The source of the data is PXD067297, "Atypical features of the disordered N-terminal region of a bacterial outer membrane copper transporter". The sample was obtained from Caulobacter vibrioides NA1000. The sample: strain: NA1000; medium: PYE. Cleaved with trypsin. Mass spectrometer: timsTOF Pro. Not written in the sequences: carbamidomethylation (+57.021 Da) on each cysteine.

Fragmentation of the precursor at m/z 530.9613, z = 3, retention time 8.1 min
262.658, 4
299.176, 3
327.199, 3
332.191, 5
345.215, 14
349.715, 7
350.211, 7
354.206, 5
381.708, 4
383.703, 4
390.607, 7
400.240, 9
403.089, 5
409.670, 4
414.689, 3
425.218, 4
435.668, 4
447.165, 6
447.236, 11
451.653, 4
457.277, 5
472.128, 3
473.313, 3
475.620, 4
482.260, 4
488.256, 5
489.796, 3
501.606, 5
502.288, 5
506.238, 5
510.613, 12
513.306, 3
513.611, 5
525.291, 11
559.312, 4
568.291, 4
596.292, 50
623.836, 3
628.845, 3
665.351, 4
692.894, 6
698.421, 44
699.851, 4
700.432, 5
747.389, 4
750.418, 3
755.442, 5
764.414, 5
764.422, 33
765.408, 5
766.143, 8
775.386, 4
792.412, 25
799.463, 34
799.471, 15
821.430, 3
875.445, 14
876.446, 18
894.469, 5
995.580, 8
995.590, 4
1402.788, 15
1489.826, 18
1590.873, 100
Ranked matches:
* TSGGRHPVTPAGKPTK | 0.90
Modified residues: none | Formula: C68H115N23O21 | Share of listed intensity explained: 60% | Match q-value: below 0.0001 | Observed mass: 1589.862 Da
Interpreted peaks:
y3-H2O: 327.20
y3: 345.22
y7²⁺: 349.72
y8²⁺: 400.24
b9²⁺: 447.24
y4: 473.31
y5-NH3: 513.31
p-NH3³⁺: 525.29
b6: 596.29
b13²⁺: 623.84
y14-H2O²⁺: 692.89
y7: 698.42
a8: 764.41
b8-NH3: 775.39
b8: 792.41
y8: 799.47
b9-H2O: 875.45
b9-NH3: 876.45
y10: 995.59
y14: 1402.79
y15: 1489.83
p: 1590.87